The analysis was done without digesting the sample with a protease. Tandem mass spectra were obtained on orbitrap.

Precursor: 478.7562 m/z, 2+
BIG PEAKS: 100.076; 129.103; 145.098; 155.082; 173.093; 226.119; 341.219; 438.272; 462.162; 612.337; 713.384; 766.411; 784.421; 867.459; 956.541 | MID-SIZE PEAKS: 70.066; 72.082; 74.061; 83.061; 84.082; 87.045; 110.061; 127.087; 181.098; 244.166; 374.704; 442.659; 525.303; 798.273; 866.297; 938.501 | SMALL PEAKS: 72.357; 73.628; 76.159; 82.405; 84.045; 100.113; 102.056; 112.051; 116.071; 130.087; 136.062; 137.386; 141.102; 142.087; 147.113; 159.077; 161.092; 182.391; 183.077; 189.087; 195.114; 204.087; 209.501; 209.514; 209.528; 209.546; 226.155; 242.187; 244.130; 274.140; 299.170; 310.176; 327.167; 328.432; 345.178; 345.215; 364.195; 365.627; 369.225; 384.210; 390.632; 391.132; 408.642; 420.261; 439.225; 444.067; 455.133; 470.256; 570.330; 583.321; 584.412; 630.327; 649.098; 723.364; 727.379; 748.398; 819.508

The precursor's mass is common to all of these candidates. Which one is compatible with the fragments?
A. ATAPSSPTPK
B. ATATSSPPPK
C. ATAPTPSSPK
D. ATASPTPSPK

ATATSSPPPK, listed as B.

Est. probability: 0.99
Assignments:
438.272	y4
784.421	y8
173.093	b2
145.098	a2
713.384	y7
612.337	y6
155.082	b2-H2O
766.411	y8-H2O
226.119	b3-H2O
341.219	y3
867.459	y9-H2O
129.103	y1-H2O
525.303	y5
84.082	imm K-NH3
70.066	imm P
244.166	y2
74.061	imm T
226.155	y2-H2O
274.140	internal-TAT
161.092	internal-TS-CO
147.113	y1
345.178	b4
420.261	y4-H2O
189.087	internal-TS
130.087	y1-NH3
244.130	b3
195.114	internal-PP
327.167	b4-H2O